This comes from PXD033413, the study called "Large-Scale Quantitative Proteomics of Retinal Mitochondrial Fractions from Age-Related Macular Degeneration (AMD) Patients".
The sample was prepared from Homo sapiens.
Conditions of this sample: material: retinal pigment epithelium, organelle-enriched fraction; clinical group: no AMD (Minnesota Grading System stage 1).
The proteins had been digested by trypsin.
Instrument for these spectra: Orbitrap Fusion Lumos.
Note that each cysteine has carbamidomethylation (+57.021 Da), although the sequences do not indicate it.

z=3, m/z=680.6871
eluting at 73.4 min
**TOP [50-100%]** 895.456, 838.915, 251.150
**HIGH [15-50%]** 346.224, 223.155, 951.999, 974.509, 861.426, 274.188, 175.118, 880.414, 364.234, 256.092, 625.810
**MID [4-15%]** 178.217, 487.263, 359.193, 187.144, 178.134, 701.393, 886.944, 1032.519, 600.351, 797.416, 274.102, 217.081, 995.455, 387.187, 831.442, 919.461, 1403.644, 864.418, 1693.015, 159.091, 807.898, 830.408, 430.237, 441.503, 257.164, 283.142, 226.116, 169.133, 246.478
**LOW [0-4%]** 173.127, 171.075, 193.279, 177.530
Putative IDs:
  HLLPLTDRVDSFNEEVR (0.99)
Molecular formula: C89H142N26O29
Calculated monoisotopic mass: 2039.0436 Da
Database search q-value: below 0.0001
Taxon: Homo sapiens
Residues whose order the peaks leave open: P4-D7, R8-D10, S11-E15
Explained peaks:
ion	m/z
y1	175.118
y2	274.188
y7	880.414
y10^2	625.810
y14^2	838.915
y15^2	895.456
y16^2	951.999
b2	251.150
b3	364.234
y2-NH3	257.164
y14-NH3^2	830.408
y15-NH3^2	886.944
b3-H2O	346.224
a2	223.155
int. TD	217.081